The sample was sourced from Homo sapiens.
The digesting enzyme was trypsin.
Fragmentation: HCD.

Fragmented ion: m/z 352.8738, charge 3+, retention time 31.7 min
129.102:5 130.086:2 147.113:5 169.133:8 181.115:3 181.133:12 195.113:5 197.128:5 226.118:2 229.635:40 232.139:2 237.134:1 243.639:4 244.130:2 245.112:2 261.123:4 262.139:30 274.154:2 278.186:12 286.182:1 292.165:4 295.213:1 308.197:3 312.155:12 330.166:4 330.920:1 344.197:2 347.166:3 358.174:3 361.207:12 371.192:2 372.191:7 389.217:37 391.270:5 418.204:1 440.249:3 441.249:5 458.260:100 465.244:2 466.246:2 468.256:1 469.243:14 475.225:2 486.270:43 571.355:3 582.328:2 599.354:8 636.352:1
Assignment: KYPPLPVDK
ID confidence: almost certain, 99%
Modifications: none
Elemental formula: C51H81N11O13
Error: -1.9 ppm
Share of listed intensity explained: 84%
Bond coverage: 7 of 8
Neutral mass: 1055.600 Da
Annotation: [(147.113, "y1"), (262.139, "y2"), (361.207, "y3"), (458.260, "y4"), (229.635, "y4(2+)"), (292.165, "b2"), (389.217, "b3"), (195.113, "b3(2+)"), (486.270, "b4"), (243.639, "b4(2+)"), (599.354, "b5"), (129.102, "y1-H2O"), (130.086, "y1-NH3"), (244.130, "y2-H2O"), (245.112, "y2-NH3"), (440.249, "y4-H2O"), (274.154, "b2-H2O"), (372.191, "b3-NH3"), (468.256, "b4-H2O"), (469.243, "b4-NH3"), (582.328, "b5-NH3"), (169.133, "int(PV-CO)"), (197.128, "int(PV)"), (261.123, "int(YP)"), (308.197, "int(PPL)"), (312.155, "int(PVD)"), (358.174, "int(YPP)")]